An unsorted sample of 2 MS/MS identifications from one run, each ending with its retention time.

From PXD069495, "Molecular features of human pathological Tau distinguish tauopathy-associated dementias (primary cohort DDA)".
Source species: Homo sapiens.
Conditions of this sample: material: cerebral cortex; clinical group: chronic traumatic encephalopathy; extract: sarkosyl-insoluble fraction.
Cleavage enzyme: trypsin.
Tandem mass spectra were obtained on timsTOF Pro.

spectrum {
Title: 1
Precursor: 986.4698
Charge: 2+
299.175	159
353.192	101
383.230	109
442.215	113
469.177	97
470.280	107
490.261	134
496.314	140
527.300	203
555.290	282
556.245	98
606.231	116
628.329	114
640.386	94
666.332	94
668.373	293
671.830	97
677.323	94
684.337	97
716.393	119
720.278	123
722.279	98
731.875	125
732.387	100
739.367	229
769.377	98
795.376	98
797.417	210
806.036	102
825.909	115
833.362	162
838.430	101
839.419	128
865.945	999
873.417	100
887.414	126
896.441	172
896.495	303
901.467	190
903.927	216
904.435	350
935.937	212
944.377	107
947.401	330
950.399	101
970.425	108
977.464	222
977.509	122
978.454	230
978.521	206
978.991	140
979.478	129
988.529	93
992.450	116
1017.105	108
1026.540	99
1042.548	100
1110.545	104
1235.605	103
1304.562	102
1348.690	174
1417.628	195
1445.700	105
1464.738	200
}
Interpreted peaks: {"y3": 469.177, "y4": 606.231, "y5": 720.278, "y6": 833.362, "y7": 947.401, "y10": 1304.562, "y11": 1417.628, "y14++": 887.414, "y15++": 935.937, "b4": 442.215, "b5": 555.290, "b6": 668.373, "b7": 797.417, "b8": 896.495, "b14++": 839.419, "b15++": 903.927, "b12-H2O": 1348.690, "a5": 527.300, "parent-H2O++": 977.464, "b15++ M+1": 904.435}
Suggested sequence: TPWGIIEVENLNHC(pam)EF (confidence 0.99)
RT (min): 93.3

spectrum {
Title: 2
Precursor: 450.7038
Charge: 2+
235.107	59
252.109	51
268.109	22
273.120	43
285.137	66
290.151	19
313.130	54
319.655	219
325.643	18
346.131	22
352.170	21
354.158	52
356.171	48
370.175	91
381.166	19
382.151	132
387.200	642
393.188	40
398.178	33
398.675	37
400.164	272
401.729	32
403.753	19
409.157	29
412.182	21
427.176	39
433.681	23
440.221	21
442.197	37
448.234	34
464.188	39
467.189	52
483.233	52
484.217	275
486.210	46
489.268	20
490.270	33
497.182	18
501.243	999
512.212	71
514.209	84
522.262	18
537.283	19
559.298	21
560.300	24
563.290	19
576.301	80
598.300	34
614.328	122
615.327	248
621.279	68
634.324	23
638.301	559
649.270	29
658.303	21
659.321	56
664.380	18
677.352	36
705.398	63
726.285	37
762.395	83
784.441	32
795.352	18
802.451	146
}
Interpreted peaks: {"y2": 290.151, "y3": 387.200, "y4": 501.243, "y5": 638.301, "y5++": 319.655, "y6++": 393.188, "b3": 400.164, "b4": 514.209, "b6": 726.285, "y2-NH3": 273.120, "y3-NH3": 370.175, "y4-H2O": 483.233, "y4-NH3": 484.217, "y5-NH3": 621.279, "b3-H2O": 382.151, "b4-NH3": 497.182, "a2": 235.107, "a4": 486.210, "internal HN": 252.109, "internal FH": 285.137, "internal HNPD": 464.188}
Suggested sequence: DFHNPDR (confidence 0.99)
RT (min): 21.4